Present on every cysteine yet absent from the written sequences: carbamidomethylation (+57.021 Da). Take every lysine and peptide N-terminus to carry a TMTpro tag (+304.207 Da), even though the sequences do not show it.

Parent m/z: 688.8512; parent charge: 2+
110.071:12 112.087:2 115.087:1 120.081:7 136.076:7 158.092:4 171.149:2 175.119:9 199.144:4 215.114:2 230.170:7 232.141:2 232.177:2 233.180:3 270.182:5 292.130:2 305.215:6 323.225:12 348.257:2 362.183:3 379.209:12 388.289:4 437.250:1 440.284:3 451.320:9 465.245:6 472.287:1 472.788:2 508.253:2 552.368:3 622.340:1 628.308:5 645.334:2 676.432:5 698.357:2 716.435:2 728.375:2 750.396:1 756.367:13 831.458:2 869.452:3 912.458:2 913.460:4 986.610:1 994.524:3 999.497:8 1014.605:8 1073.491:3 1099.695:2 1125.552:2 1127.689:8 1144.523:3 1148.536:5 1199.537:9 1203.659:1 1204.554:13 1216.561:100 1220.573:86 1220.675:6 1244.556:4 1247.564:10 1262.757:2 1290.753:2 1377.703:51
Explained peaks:
mz,ion
175.119,y1
232.141,y2
379.209,y3
508.253,y4
912.458,y7
465.245,b1
628.308,b2
756.367,b3
869.452,b4
158.092,y1-17
215.114,y2-17
362.183,y3-17
437.250,a1
728.375,a3
112.087,imm R-17
120.081,imm F
136.076,imm Y
305.215,tag ion
Possible identities:
1. CYQLEFGR (confidence 99%)
Monoisotopic mass: 1375.6879 Da | Intensity explained: 17% | Bonds covered: 7 of 7 | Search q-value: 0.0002 | From protein: Annexin (Anxa7, F7F6D1) | Protein positions: 307-314 | Measured neutral mass: 1375.688 Da | Order not shown by the fragments: none

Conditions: The sample analysed here came from Rattus norvegicus. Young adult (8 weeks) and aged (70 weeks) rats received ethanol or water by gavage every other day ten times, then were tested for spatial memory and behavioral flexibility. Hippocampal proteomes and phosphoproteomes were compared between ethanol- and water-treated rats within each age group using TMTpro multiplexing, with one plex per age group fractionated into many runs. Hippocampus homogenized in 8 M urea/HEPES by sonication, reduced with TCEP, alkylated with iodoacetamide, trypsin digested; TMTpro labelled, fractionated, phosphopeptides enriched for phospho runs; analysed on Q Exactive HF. The sample: material: hippocampus; time: young adult (8 weeks old at start); tmt mix: ethanol gavage and water gavage rats; fraction: 2. The proteins had been digested by trypsin. Run on Q Exactive HF.